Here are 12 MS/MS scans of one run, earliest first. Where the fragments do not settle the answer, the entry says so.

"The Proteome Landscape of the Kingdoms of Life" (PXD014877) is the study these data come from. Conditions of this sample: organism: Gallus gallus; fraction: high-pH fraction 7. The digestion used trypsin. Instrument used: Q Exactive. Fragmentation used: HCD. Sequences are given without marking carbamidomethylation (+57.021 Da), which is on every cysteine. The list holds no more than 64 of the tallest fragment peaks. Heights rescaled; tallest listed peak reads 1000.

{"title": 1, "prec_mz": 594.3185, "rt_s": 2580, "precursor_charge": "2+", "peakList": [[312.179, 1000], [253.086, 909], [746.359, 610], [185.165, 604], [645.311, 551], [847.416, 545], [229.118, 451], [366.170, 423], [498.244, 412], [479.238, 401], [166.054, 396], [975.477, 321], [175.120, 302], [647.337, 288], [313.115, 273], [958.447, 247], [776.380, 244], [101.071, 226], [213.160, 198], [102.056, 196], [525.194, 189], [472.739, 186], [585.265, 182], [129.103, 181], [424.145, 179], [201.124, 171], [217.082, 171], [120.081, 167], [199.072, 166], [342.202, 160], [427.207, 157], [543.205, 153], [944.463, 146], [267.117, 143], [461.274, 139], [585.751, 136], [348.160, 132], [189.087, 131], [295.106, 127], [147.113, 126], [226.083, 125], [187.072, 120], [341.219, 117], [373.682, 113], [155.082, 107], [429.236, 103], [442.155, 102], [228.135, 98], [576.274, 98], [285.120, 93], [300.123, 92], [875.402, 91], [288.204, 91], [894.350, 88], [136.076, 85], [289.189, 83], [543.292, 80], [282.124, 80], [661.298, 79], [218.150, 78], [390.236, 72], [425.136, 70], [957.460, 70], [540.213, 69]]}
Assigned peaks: {"101.071": "Q immonium", "102.056": "E immonium", "129.103": "y1-H2O", "147.113": "y1", "185.165": "a2", "201.124": "y2-NH3", "213.160": "b2", "218.150": "y2", "289.189": "y3", "341.219": "b3", "390.236": "y4", "461.274": "y5", "479.238": "y10-H2O++", "647.337": "y7", "776.380": "y8", "847.416": "y9", "957.460": "y10-H2O", "958.447": "y10-NH3", "975.477": "y10"}
Top hit: IVQAEGEATAAK (prob. 99%)
Calculated monoisotopic mass: 1186.6194 Da
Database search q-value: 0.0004

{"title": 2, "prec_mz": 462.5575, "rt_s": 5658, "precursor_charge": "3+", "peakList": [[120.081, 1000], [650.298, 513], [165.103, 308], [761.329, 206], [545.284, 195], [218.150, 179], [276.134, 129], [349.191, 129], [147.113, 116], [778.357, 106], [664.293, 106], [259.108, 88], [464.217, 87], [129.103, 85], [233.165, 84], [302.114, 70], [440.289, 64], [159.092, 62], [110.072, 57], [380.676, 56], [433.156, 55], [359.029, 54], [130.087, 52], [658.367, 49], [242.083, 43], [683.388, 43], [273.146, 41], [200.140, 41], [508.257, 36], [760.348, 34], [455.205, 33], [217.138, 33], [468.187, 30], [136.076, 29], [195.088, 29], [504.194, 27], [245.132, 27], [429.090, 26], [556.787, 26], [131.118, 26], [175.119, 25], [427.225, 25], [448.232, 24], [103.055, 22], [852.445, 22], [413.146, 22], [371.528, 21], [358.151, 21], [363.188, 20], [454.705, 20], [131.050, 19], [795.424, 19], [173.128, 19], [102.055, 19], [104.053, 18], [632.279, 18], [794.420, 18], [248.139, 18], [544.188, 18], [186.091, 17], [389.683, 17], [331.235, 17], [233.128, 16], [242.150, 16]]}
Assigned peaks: {"102.055": "a1", "110.072": "H immonium", "136.076": "Y immonium", "159.092": "W immonium", "175.119": "y1", "273.146": "y4++", "371.528": "y9+++", "448.232": "y3", "508.257": "y8++", "545.284": "y4", "556.787": "y9++", "658.367": "y5", "795.424": "y6", "852.445": "y7"}
Top hit: EGSPYGHLPSWR (prob. 90%)
Calculated monoisotopic mass: 1384.6524 Da
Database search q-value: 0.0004

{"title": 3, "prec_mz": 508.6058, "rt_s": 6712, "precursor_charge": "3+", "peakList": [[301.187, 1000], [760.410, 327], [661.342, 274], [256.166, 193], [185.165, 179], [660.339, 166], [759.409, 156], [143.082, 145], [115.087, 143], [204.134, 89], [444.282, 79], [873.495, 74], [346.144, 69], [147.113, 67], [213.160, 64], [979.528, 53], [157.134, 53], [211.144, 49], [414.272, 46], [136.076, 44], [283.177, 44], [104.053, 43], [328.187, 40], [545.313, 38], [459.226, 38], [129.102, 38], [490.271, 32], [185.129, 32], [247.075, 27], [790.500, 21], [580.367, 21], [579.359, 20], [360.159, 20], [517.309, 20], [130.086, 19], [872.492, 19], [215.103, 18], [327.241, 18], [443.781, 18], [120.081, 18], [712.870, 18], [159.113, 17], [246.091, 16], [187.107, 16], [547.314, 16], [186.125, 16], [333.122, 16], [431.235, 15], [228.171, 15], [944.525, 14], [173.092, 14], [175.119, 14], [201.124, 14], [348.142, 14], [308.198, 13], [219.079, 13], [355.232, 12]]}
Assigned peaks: {"104.053": "M immonium", "159.113": "a2", "175.119": "y1", "187.107": "b2", "490.271": "y8++", "517.309": "y4", "712.870": "y12++", "979.528": "y8"}
Top hit: VSMNLPDHIITQR (prob. 70%) / EFANFTFPRLPGK (prob. 10%) / other (prob. 20%)
More than one sequence is compatible with the scan.

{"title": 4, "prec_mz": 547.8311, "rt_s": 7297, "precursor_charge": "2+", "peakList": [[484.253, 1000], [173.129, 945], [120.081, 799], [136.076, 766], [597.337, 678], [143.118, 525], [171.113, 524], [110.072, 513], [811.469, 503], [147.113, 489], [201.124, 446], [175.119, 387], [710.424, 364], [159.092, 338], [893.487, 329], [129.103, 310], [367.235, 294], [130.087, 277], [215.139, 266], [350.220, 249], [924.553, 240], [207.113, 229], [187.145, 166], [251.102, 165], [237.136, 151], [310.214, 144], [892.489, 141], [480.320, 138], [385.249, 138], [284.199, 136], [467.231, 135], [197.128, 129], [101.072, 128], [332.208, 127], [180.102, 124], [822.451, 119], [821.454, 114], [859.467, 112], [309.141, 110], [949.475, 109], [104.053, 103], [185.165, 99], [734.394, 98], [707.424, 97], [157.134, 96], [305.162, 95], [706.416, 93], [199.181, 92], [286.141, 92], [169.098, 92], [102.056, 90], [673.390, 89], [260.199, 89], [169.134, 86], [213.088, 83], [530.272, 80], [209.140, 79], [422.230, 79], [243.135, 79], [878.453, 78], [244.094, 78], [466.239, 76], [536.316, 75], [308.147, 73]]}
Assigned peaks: {"143.118": "a2", "171.113": "b2", "175.119": "y1", "284.199": "b3", "367.235": "b4-H2O", "385.249": "b4", "466.239": "y4-H2O", "467.231": "y4-NH3", "480.320": "b5-H2O", "484.253": "y4", "597.337": "y5", "710.424": "y6", "811.469": "y7", "924.553": "y8"}
Top hit: AVLTILPPDR (prob. 99%)
Calculated monoisotopic mass: 1093.6495 Da
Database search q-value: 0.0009

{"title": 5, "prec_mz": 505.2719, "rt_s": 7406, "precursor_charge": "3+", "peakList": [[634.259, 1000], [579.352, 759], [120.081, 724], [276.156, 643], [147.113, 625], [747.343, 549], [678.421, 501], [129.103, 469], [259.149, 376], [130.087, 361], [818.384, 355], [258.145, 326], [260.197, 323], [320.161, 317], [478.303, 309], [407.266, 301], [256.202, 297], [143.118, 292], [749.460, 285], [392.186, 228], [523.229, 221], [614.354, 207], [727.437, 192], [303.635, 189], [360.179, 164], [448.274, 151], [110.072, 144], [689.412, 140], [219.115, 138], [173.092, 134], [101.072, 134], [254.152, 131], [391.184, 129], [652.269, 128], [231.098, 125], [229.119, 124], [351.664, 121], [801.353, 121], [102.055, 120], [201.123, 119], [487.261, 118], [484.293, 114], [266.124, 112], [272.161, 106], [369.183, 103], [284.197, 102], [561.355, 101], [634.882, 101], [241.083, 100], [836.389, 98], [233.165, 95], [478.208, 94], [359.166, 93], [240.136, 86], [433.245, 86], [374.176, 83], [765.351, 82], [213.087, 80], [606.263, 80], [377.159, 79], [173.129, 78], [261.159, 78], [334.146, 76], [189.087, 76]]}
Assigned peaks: {"101.072": "Q immonium", "102.055": "a1", "110.072": "H immonium", "120.081": "F immonium", "129.103": "y1-H2O", "130.087": "y1-NH3", "147.113": "y1", "173.092": "int TA", "173.129": "int VT-CO", "201.123": "int VT", "219.115": "int AF", "231.098": "a2", "233.165": "int FL-CO", "241.083": "b2-H2O", "254.152": "int AVT-H2O", "260.197": "y2", "261.159": "int FL", "266.124": "int QH", "272.161": "int AVT", "284.197": "int LAV", "320.161": "int TAF", "374.176": "b6-H2O++", "407.266": "y3", "433.245": "int TAFL", "478.303": "y4", "523.229": "int EQHQ", "579.352": "y5", "634.259": "b5-H2O", "652.269": "b5", "678.421": "y6", "747.343": "b6-H2O", "749.460": "y7", "765.351": "b6", "818.384": "b7-H2O", "836.389": "b7"}
Top hit: EEQHQLAVTAFLK (prob. 99%)
Calculated monoisotopic mass: 1512.7936 Da
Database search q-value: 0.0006

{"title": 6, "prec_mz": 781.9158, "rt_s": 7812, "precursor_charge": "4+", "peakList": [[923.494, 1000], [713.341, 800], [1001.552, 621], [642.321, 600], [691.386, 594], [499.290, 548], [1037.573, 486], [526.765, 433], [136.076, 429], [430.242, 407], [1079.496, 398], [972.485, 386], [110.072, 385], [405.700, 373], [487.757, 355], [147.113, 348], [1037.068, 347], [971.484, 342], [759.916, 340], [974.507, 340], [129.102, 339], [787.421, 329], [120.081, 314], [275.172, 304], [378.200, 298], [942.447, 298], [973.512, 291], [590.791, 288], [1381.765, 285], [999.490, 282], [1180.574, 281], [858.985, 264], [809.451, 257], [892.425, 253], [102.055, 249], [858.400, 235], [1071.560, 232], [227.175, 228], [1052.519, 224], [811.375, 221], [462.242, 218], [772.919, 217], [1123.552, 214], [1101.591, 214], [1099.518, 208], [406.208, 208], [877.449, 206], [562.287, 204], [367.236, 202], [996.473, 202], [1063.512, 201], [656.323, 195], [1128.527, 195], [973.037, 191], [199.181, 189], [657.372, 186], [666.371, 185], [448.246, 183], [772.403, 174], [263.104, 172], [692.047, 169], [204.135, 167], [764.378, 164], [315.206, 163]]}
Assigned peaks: {"102.055": "E immonium", "110.072": "H immonium", "129.102": "y1-H2O", "147.113": "y1", "315.206": "y3", "367.236": "int PGIV", "405.700": "b8++", "462.242": "b9++", "499.290": "y5", "526.765": "b10++", "562.287": "b11++", "590.791": "b12++", "656.323": "b6", "691.386": "y13++", "713.341": "b7", "759.916": "y14++", "809.451": "y15++", "858.985": "y16++", "923.494": "b9", "973.037": "y18++", "1001.552": "y19++", "1037.068": "y20++", "1037.573": "y20++ M+1", "1052.519": "b10", "1101.591": "y21++", "1123.552": "b11", "1180.574": "b12", "1381.765": "y13"}
Top hit: RPVMGDGPLEAGVEVVHPGIVHEHIPSPAK (prob. 90%)
Calculated monoisotopic mass: 3123.6288 Da
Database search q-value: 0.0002
Likely interfering peptide: LYTLVLTDPDAPSR (2+, m/z 780.92): y4 430.242, y6 642.321, y8 858.400, y9 971.484

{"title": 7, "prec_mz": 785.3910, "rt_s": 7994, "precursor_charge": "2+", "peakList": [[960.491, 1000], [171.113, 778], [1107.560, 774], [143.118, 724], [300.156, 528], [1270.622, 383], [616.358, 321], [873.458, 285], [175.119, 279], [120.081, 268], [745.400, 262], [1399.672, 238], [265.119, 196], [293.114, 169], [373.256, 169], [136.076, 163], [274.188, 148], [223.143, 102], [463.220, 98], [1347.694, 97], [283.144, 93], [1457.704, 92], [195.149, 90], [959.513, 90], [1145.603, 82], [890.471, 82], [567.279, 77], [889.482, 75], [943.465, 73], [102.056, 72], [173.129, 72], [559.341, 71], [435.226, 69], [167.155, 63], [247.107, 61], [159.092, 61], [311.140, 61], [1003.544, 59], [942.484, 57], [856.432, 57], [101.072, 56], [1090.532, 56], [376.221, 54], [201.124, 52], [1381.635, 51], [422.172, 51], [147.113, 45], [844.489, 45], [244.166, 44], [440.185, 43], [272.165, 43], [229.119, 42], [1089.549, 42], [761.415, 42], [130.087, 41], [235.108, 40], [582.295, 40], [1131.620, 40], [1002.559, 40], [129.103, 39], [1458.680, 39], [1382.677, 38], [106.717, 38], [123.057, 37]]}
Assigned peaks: {"101.072": "Q immonium", "102.056": "E immonium", "120.081": "F immonium", "136.076": "Y immonium", "143.118": "a2", "159.092": "W immonium", "171.113": "b2", "175.119": "y1", "201.124": "int VE-CO", "229.119": "int VE", "235.108": "int FS", "265.119": "int EY-CO", "274.188": "y2", "283.144": "int YF-CO", "293.114": "int EY", "300.156": "b3", "311.140": "int YF", "373.256": "y3", "422.172": "int EYF-H2O", "435.226": "a4", "440.185": "int EYF", "463.220": "b4", "559.341": "y4", "616.358": "y5", "745.400": "y6", "856.432": "y7-NH3", "873.458": "y7", "942.484": "y8-H2O", "943.465": "y8-NH3", "960.491": "y8", "1089.549": "y9-H2O", "1090.532": "y9-NH3", "1107.560": "y9", "1270.622": "y10", "1399.672": "y11"}
Top hit: AVEYFSQEGWVVR (prob. 99%)
Calculated monoisotopic mass: 1568.7623 Da
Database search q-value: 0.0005

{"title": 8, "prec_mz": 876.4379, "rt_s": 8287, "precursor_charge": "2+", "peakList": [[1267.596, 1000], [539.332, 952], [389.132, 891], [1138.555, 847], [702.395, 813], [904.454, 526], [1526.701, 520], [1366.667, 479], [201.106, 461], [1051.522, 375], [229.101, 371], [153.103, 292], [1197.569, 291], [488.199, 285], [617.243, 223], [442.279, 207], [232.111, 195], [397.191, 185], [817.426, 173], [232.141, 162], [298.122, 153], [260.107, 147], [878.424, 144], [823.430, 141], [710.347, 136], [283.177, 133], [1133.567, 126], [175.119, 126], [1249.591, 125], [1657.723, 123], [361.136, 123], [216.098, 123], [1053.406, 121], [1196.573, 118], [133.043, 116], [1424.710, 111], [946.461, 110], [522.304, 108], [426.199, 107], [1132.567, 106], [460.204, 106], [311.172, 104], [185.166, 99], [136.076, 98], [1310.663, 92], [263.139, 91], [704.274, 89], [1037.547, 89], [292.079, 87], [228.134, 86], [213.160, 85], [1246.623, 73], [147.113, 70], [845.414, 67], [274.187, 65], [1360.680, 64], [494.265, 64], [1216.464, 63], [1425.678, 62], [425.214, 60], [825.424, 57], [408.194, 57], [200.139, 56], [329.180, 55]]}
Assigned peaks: {"133.043": "C(cam) immonium", "147.113": "y1", "216.098": "b3", "311.172": "b4-H2O", "329.180": "b4", "425.214": "b5-H2O", "426.199": "b5-NH3", "494.265": "y4", "710.347": "y6", "823.430": "y7", "1132.567": "y10-CH4SO", "1133.567": "y10-CH4SO M+1", "1196.573": "y10"}
Top hit: GGTINICNVISEM[Oxidation]TVK (prob. 90%)
Calculated monoisotopic mass: 1750.8594 Da
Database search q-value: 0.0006

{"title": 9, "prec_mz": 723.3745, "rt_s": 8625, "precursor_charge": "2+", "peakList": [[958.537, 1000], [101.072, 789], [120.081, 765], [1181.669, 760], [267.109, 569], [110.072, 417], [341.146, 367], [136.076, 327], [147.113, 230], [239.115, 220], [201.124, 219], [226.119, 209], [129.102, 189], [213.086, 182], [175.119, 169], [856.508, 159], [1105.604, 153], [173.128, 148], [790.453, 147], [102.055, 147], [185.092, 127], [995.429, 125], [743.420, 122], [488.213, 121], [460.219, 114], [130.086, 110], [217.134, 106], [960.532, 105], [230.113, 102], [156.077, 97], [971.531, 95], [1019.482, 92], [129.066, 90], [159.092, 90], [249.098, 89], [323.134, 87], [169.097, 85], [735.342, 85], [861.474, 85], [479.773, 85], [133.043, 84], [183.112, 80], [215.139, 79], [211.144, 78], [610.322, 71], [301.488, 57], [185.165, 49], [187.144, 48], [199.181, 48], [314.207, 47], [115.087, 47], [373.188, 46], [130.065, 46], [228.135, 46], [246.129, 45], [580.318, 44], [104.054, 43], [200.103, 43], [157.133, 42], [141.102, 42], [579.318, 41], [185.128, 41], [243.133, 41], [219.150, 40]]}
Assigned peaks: {"101.072": "Q immonium", "120.081": "F immonium", "129.102": "y1-H2O", "130.086": "y1-NH3", "147.113": "y1", "185.092": "a2", "213.086": "b2", "226.119": "int PAG", "323.134": "b3-H2O", "341.146": "b3", "373.188": "int PQF", "460.219": "a4", "479.773": "y10++", "488.213": "b4", "790.453": "y8", "958.537": "y10", "1105.604": "y11"}
Top hit: DPQFPAGPTALGFK (prob. 90%)
Calculated monoisotopic mass: 1444.7351 Da
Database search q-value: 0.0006

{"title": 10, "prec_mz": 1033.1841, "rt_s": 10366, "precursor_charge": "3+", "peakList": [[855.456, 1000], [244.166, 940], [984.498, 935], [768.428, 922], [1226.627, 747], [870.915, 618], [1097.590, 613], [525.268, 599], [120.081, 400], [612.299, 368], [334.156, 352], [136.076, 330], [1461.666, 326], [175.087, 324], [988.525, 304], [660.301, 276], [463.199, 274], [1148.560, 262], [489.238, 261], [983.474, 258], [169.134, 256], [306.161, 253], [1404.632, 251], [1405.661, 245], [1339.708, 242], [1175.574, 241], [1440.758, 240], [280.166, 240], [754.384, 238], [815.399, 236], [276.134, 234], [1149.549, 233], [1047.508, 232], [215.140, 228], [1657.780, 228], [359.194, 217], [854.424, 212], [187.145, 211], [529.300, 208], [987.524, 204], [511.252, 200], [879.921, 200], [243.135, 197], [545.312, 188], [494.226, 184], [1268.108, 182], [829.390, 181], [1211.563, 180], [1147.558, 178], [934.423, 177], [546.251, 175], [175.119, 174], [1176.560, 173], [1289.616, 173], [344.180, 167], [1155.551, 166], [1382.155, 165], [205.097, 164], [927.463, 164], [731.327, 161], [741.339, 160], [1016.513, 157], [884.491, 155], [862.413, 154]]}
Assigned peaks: {"120.081": "F immonium", "136.076": "Y immonium", "187.145": "int TI-CO", "205.097": "b2", "215.140": "int TI", "243.135": "int IE", "244.166": "y2", "276.134": "b3", "344.180": "int TIE", "359.194": "y3", "525.268": "int PAAAVD", "529.300": "y5", "731.327": "b13++", "768.428": "y8", "829.390": "b15++", "855.456": "y9", "870.915": "b16-H2O++", "879.921": "b16++", "927.463": "b17-H2O++", "934.423": "b8", "984.498": "y10", "1047.508": "b9", "1097.590": "y11", "1175.574": "b10", "1226.627": "y12", "1289.616": "b11", "1339.708": "y13", "1404.632": "b12", "1440.758": "y14", "1461.666": "b13", "1657.780": "b15"}
Top hit: FGAYMQVHIQNDGPVTIELESPAAAVDPK (prob. 99%)
Calculated monoisotopic mass: 3096.5226 Da
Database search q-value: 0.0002

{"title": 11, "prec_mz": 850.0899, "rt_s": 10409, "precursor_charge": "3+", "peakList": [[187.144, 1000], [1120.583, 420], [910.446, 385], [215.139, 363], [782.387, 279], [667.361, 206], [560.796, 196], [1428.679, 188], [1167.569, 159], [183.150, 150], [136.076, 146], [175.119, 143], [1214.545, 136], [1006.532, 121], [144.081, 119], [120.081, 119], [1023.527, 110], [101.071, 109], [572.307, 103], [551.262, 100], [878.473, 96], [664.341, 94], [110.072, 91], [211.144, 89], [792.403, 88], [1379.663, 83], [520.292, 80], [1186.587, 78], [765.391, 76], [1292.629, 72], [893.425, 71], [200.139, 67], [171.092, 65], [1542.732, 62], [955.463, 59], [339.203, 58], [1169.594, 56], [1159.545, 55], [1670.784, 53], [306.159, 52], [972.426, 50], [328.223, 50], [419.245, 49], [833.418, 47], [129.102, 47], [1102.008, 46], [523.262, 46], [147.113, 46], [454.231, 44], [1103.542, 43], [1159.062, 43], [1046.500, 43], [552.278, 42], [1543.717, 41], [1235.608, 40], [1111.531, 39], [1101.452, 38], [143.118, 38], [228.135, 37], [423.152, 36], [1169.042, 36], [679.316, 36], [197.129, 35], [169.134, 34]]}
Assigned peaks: {"101.071": "Q immonium", "110.072": "H immonium", "120.081": "F immonium", "136.076": "Y immonium", "175.119": "y1", "183.150": "int PL-CO", "187.144": "a2", "197.129": "b2-H2O", "211.144": "int PL", "215.139": "b2", "306.159": "y2", "328.223": "b3", "339.203": "int PLQ", "419.245": "y3", "423.152": "int YSGD", "454.231": "int DPLQ", "520.292": "y4", "552.278": "y9-NH3++", "560.796": "y9++", "667.361": "y5", "765.391": "b7", "782.387": "y6", "878.473": "b8", "893.425": "y7-NH3", "910.446": "y7", "1006.532": "b9", "1023.527": "y8", "1046.500": "y18++", "1102.008": "y19-H2O++", "1120.583": "y9", "1167.569": "y20++", "1169.594": "b10", "1235.608": "y10", "1292.629": "y11", "1379.663": "y12", "1428.679": "b13", "1542.732": "y13", "1670.784": "y14"}
Top hit: TILEGNHIQYSGDPLQDFTLMR (prob. 99%)
Calculated monoisotopic mass: 2547.2428 Da
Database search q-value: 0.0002

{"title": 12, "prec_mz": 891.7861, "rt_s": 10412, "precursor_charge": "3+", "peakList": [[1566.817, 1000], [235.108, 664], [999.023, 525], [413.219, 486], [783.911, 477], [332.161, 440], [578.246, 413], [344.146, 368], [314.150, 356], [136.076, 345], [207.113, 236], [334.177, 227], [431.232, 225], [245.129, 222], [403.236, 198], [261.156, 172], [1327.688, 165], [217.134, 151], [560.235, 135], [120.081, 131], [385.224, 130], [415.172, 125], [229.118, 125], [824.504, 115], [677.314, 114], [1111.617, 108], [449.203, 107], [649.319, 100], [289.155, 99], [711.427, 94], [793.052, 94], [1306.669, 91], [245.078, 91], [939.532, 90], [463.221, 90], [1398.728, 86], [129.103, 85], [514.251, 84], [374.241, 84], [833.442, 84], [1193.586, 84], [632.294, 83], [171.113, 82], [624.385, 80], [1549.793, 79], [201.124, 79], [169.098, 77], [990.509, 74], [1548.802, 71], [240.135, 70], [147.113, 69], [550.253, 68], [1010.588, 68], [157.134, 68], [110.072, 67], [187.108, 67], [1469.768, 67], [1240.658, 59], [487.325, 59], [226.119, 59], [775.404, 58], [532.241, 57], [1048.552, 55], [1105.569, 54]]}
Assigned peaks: {"110.072": "H immonium", "120.081": "F immonium", "129.103": "y1-H2O", "136.076": "Y immonium", "147.113": "y1", "169.098": "int PA", "171.113": "int AV", "187.108": "int SV", "201.124": "int LS", "207.113": "a2", "217.134": "int PF-CO", "229.118": "int VE", "235.108": "b2", "240.135": "int PAA", "245.078": "int ED", "245.129": "int PF", "261.156": "y2", "314.150": "int PFS-H2O", "332.161": "int PFS", "334.177": "b3", "344.146": "int VED", "374.241": "y3", "431.232": "int VPFS", "463.221": "b4", "487.325": "y4", "550.253": "a5", "560.235": "b5-H2O", "578.246": "b5", "624.385": "y5", "649.319": "a6", "677.314": "b6", "775.404": "y15-NH3++", "783.911": "y15++", "824.504": "y7", "833.442": "y16++", "939.532": "y8", "990.509": "y19-NH3++", "999.023": "y19++", "1048.552": "y20++", "1111.617": "y10", "1240.658": "y11", "1327.688": "y12", "1398.728": "y13", "1469.768": "y14", "1548.802": "y15-H2O", "1549.793": "y15-NH3", "1566.817": "y15"}
Top hit: YAVEDVPFSVPAASETADLSHLINK (prob. 99%)
Calculated monoisotopic mass: 2672.3334 Da
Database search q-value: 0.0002